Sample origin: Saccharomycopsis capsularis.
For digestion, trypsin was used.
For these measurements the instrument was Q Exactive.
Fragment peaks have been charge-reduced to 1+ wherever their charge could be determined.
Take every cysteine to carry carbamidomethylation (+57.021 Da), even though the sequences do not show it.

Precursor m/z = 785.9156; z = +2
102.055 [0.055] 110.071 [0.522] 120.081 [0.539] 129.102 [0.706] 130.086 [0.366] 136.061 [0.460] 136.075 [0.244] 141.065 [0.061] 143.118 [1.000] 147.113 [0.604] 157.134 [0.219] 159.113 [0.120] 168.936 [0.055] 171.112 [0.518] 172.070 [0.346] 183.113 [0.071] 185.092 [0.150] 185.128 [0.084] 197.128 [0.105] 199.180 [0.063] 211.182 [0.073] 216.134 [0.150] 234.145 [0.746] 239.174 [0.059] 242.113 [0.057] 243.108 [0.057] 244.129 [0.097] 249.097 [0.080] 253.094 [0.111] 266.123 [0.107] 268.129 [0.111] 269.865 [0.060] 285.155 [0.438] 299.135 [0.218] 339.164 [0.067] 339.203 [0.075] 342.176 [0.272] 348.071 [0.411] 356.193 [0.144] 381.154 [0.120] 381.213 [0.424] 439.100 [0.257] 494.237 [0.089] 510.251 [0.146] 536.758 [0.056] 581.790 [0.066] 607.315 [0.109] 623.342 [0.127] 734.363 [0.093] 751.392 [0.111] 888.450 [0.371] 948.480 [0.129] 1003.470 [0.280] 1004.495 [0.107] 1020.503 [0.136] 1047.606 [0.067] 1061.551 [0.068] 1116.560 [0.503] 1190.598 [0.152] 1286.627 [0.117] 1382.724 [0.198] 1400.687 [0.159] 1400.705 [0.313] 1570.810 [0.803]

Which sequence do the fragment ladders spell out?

For the precursor at m/z 785.9156 in charge state 2+, the neutral mass is 1569.817 Da.

Starting from water plus a proton (19.018), the y series reads from the C-terminus:
y1 147.113: +128.095 = K
y2 234.145: +87.032 = S
y3 381.213: +147.068 = F
y4 510.251: +129.038 = E
y5 623.342: +113.091 = L/I
y6 751.392: +128.050 = Q
y7 888.450: +137.058 = H
y8 1003.470: +115.020 = D
y9 1116.560: +113.090 = L/I
y? 1400.705: +284.145 = a gap consistent with F + H, or Q + R
From: last y ion; to: whole peptide (MH+); difference: 170.12 = a gap consistent with A + V, or G + L/I

The b-ion series, read from the N-terminus, with a start of 1.007 (one proton):
b2 171.112: +170.105 = a gap consistent with A + V, or G + L/I
b3 285.155: +114.043 = N
b4 342.176: +57.021 = G
b? 948.480: +606.304 = residues left unassigned
b? 1061.551: +113.071 = L/I
b? 1190.598: +129.047 = E
Mass difference, last b ion to MH+ minus H2O: 362.22 = residues left unassigned

Between the cleavages of b 342.176 and y 1116.560, by the precursor mass: 113.10 = L/I

Result: {170.105}NGLLDHQLEFSK, incomplete where a mass is shown. L is written for L/I.

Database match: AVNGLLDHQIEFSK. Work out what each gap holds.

Gap 170.105 -> AV (170.106)
Whole peptide: calculated 1569.815 Da, measured 1569.817.

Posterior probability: 0.99
Matched peaks: 102.055 = immonium E; 110.071 = immonium H; 120.081 = immonium F; 129.102 = y1-H2O; 130.086 = y1-NH3; 143.118 = a2; 147.113 = y1; 171.112 = b2; 172.070 = int(NG); 216.134 = y2-H2O; 234.145 = y2; 253.094 = int(DH); 266.123 = int(HQ); 268.129 = b3-NH3; 285.155 = b3; 342.176 = b4; 381.213 = y3; 510.251 = y4; 623.342 = y5; 734.363 = y6-NH3; 751.392 = y6; 888.450 = y7; 948.480 = b9; 1003.470 = y8; 1061.551 = b10; 1116.560 = y9; 1190.598 = b11; 1382.724 = y12-H2O; 1400.705 = y12; 1570.810 = p